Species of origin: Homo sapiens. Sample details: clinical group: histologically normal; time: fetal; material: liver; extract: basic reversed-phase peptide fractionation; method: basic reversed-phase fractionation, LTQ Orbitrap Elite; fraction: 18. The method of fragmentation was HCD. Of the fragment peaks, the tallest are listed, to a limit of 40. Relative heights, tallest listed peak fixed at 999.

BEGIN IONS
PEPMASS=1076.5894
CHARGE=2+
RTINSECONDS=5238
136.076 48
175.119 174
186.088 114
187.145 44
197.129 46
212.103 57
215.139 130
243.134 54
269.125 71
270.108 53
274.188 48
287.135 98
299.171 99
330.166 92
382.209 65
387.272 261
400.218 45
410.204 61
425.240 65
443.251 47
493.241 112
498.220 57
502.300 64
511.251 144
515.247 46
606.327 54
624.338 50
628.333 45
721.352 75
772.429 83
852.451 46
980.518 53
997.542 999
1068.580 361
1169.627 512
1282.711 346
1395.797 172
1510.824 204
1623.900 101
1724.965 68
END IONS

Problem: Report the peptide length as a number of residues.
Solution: 20 residues in total.

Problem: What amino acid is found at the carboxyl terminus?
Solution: R, arginine.

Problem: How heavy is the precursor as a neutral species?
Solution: It comes to 2151.164 Da, via (m/z − 1.00728) × 2.

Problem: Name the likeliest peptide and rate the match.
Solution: {"EIGQTLDLLTAPQGNVDLVR": 0.99}

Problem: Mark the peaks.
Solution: y_1+ = 175.12, internal GQ = 186.09, a_2+ = 215.14, b_2+ = 243.13, internal GQT-H2O = 269.13, y_2+ = 274.19, internal GQT = 287.14, internal IGQ = 299.17, internal TLD = 330.17, y_3+ = 387.27, internal IGQT = 400.22, b_4-H2O+ = 410.20, internal TLDL = 443.25, y_4+ = 502.30, b_5-H2O+ = 511.25, b_6-H2O+ = 624.34, y_7+ = 772.43, b_8-H2O+ = 852.45, y_9-NH3+ = 980.52, y_9+ = 997.54, y_10+ = 1068.58, y_11+ = 1169.63, y_12+ = 1282.71, y_13+ = 1395.80, y_14+ = 1510.82, y_15+ = 1623.90, y_16+ = 1724.97

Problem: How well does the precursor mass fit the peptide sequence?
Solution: The error is +5.0 ppm relative to the theoretical m/z of 1076.5840.

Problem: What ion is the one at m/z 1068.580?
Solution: Peak at m/z 1068.580, assigned y_10+: the last 10 residues (APQGNVDLVR), charge 1+.